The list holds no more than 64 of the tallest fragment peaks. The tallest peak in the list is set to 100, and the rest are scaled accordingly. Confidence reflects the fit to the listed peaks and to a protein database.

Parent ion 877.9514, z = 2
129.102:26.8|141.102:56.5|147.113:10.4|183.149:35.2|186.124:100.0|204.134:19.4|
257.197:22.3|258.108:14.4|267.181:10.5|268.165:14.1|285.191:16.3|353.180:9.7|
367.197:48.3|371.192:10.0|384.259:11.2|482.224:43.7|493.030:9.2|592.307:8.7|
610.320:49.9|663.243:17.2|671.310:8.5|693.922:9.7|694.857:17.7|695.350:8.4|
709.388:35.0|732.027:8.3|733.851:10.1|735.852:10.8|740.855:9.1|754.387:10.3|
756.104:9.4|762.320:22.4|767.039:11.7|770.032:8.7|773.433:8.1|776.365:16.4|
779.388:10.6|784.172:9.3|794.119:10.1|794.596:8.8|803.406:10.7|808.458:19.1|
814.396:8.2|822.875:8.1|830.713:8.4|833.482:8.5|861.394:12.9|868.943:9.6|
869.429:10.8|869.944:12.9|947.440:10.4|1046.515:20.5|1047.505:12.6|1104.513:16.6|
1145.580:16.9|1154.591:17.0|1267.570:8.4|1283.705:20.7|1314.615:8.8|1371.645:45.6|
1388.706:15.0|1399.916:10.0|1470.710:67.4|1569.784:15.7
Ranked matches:
  K[Carbamidomethyl]VVGC[Carbamidomethyl]SC[Carbamidomethyl]VVVKDYGK - 0.55
  [Carbamidomethyl]-KVVGC[Carbamidomethyl]SC[Carbamidomethyl]VVVKDYGK - 0.35
The doubt is over which residue is modified.
Protein: Small ribosomal subunit protein eS12 (RPS12, P25398); Organism: Homo sapiens
Peak identities under the best match: 129.102 y1-H2O, 147.113 y1, 186.124 y2-H2O, 204.134 y2, 257.197 a2, 267.181 b2-H2O, 268.165 b2-NH3, 285.191 b2, 367.197 y3, 384.259 b3, 482.224 y4, 592.307 y5-H2O, 610.320 y5, 671.310 b6-NH3, 694.857 b12^2, 709.388 y6, 735.852 y13^2, 808.458 y7, 868.943 precursor-H2O^2, 869.429 precursor-NH3^2, 947.440 b8, 1046.515 b9, 1145.580 b10, 1154.591 y10, 1314.615 y11, 1371.645 y12, 1388.706 b12, 1470.710 y13, 1569.784 y14

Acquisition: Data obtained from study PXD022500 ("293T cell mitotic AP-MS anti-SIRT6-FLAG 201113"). This sample is of Homo sapiens origin. The enzyme used for digestion was trypsin. Setup: Q Exactive HF, HCD.